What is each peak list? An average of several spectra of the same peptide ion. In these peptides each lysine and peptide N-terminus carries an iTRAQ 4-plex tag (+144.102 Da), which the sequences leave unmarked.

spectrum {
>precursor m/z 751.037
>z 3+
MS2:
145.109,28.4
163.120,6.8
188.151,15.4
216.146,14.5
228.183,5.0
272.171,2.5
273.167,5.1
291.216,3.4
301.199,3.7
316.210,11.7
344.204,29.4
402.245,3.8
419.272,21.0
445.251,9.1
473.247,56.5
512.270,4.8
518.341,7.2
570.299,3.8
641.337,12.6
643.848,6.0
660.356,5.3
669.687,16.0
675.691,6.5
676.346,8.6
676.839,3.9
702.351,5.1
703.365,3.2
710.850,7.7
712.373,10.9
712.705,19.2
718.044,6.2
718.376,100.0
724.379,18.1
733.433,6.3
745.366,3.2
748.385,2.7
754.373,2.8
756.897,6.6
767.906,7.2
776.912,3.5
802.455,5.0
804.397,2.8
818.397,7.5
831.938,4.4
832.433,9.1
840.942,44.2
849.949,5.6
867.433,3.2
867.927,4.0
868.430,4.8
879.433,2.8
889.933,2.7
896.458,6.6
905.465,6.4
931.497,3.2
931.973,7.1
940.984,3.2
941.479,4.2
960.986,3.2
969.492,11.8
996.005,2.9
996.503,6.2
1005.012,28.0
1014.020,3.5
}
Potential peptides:
1. AGAEPAPERQAES[Phospho]SQVKQ	95%
Modified residues: phosphorylation on S13
Chemical formula: C85[13C]6H152N27[15N]2O35P
Share of listed intensity explained: 67%
Stretches of unproven order: P7-E8, Q10-S13, S14-Q15, K17-Q18
Fragment ions:
  145.109 cleaved tag
  188.151 a1
  216.146 b1
  273.167 b2
  316.210 a3
  344.204 b3
  402.245 y2-NH3
  419.272 y2
  445.251 a4
  473.247 b4
  512.270 b9++
  518.341 y3
  570.299 b5
  641.337 b6
  643.848 y10-H3PO4++
  710.850 b13-H3PO4++
  718.376 precursor-H3PO4+++
  733.433 y5
  745.366 precursor-NH3+++
  756.897 y12-H3PO4++
  802.455 y6-H3PO4
  818.397 b15-H3PO4++
  840.942 y14-H3PO4++
  867.433 b8
  867.927 b16-H3PO4++
  868.430 b16-H3PO4++ 13C
  889.933 y14++
  905.465 y15-H3PO4++
  931.497 y7-H3PO4
  940.984 y16-H3PO4++
  941.479 y16-H3PO4++ 13C
  969.492 y17-H3PO4++

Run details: Material from Mus musculus was analysed. Precursors were fragmented using HCD.